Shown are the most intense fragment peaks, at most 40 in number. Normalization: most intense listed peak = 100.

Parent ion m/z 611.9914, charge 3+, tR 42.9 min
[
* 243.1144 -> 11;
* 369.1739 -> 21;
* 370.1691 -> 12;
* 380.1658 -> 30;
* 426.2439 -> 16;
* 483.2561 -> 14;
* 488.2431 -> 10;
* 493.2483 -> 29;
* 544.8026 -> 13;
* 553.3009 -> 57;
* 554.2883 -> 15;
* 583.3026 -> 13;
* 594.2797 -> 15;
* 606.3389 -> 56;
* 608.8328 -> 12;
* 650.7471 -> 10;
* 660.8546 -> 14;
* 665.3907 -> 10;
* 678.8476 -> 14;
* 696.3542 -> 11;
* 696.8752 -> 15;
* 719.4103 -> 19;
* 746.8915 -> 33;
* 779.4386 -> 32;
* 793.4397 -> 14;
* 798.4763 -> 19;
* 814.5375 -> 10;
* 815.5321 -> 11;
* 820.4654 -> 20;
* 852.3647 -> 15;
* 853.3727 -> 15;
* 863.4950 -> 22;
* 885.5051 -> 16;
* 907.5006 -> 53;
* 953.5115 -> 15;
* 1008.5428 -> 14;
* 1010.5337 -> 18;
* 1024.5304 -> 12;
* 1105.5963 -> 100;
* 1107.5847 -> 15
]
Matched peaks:
y3 380.1658
y4 493.2483
y5 606.3389
y6 719.4103
y7 820.4654
y8 907.5006
y9 1008.5428
y10 1105.5963
y10++ 553.3009
y12++ 660.8546
y13++ 696.3542
y14++ 746.8915
b6-H2O 583.3026
Assignment: VEITASQPTSTIILHSH
Estimated confidence: confident, 99%
Elemental formula: C80H132N22O27; Calculated mass: 1832.9632 Da; Precursor error: -5.9 ppm; Matched intensity: 53%; Protein match: Endoplasmic reticulum aminopeptidase 1 (ERAP1, Q9NZ08); Residues: 82-98; Organism: Homo sapiens; Neutral mass: 1832.952 Da; Specificity: one end was not made by the enzyme; Order taken from the database: V1-I3, S6-Q7, H15-H17

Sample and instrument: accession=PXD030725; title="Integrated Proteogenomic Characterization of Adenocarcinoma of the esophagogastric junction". Sampled organism(s): Homo sapiens. Proteolysis was carried out with trypsin. Note that the instrument was autoflex.